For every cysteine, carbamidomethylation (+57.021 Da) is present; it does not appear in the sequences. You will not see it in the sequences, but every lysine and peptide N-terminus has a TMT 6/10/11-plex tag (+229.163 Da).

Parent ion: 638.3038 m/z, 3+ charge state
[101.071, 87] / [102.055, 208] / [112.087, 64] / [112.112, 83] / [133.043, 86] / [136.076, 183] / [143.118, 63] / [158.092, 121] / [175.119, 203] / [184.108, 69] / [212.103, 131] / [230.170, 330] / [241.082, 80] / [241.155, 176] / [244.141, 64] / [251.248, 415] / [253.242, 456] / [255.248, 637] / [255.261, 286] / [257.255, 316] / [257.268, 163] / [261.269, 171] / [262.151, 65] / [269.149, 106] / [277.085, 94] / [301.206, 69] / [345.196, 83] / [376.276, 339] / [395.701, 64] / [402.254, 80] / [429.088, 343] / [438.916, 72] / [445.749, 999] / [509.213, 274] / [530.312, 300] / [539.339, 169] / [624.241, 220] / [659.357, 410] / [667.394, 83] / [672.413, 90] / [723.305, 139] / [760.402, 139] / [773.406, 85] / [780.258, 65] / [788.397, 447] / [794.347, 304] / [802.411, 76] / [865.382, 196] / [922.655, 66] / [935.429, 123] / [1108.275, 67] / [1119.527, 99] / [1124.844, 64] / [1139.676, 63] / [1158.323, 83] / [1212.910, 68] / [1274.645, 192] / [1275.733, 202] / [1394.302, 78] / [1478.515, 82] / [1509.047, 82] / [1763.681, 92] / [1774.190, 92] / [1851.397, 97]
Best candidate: ATQEEM(+15.99)LAAVDSCSR (99%)
Molecular formula: C73[13C]4H130N21[15N]O30S2
Precursor error: +1.4 ppm
Explained intensity: 35%
Cleavages seen: 13 of 14
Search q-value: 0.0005
Source protein: Methylmalonate-semialdehyde/malonate-semialdehyde dehydrogenase [acylating], mitochondrial (A0A3Q2EJU0)
Taxon: Cyprinodon variegatus
Stretches of unproven order: S12-C13
Fragment ions:
101.071  Imm-Q
102.055  Imm-E
112.087  Imm-R-NH3
133.043  Imm-C(cam)
158.092  y1-NH3
175.119  y1
230.170  cleaved tag
244.141  y2-H2O
262.151  y2
301.206  b1
402.254  b2
509.213  y4
530.312  b3
624.241  y5
659.357  b4
723.305  y6
760.402  a5
788.397  b5
794.347  y7
865.382  y8
935.429  b6

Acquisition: The biological source of the sample is Cyprinodon variegatus. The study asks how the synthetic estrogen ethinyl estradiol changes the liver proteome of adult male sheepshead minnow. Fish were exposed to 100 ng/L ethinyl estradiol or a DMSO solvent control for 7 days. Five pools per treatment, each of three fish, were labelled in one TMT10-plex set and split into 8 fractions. Sample details: run type: fraction series; material: liver; sex: male; TMT mix: 5 ethinyl estradiol 100 ng/L pools and 5 solvent control (DMSO) pools; time: 7 days exposure. Cleaved with trypsin. Instrument used: LTQ Orbitrap Elite.